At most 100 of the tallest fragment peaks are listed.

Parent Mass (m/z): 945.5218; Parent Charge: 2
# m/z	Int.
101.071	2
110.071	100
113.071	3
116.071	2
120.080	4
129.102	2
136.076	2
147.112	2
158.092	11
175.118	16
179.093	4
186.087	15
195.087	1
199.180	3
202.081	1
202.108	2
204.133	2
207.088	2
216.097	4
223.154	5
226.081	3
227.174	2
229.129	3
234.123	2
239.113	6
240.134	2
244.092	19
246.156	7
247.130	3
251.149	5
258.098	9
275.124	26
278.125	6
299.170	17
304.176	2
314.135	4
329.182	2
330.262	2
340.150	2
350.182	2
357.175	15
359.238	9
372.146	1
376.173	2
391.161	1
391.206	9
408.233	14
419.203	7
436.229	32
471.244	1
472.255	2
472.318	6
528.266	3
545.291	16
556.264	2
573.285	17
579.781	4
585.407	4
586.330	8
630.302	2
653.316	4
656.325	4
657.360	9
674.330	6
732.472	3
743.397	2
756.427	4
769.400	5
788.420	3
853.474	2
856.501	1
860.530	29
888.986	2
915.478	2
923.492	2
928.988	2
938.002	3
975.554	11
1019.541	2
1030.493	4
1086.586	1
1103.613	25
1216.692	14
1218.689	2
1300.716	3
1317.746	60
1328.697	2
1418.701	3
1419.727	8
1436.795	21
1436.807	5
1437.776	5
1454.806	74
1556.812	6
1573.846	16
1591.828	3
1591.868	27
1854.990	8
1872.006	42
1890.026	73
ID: NALHHTIQDQFLLLAR, firm
PTMs: none
Formula: C85H136N26O23
Bonds covered: 14 of 15
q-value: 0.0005
Precursor neutral mass: 1889.029 Da
Stretches of unproven order: N1-A2
Peak assignments: 175.118 is y1 | 246.156 is y2 | 359.238 is y3 | 472.318 is y4 | 585.407 is y5 | 732.472 is y6 | 860.530 is y7 | 975.554 is y8 | 1103.613 is y9 | 1216.692 is y10 | 1317.746 is y11 | 1454.806 is y12 | 1591.868 is y13 | 186.087 is b2 | 299.170 is b3 | 436.229 is b4 | 573.285 is b5 | 674.330 is b6 | 915.478 is b8 | 1030.493 is b9 | 579.781 is b10++ | 653.316 is b11++ | 1418.701 is b12 | 229.129 is y2-NH3 | 1086.586 is y9-NH3 | 1300.716 is y11-NH3 | 1436.807 is y12-H2O | 1437.776 is y12-NH3 | 1573.846 is y13-H2O | 419.203 is b4-NH3 | 556.264 is b5-NH3 | 656.325 is b6-H2O | 769.400 is b7-H2O | 158.092 is a2 | 408.233 is a4 | 545.291 is a5 | 1890.026 is p | 199.180 is internal LL-CO | 216.097 is internal QD-CO | 223.154 is internal LH-CO | 227.174 is internal LL | 239.113 is internal HT | 244.092 is internal QD | 247.130 is internal HH-CO | 251.149 is internal LH | 275.124 is internal HH | 357.175 is internal IQD | 372.146 is internal QDQ | 376.173 is internal HHT | 391.161 is internal DQF | 101.071 is immonium Q | 110.071 is immonium H | 120.080 is immonium F

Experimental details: Proteins were subjected to digestion with trypsin. Mass spectrometer used: Q Exactive. Multiply charged fragments may be listed at their singly charged m/z, since the data were charge-deconvoluted.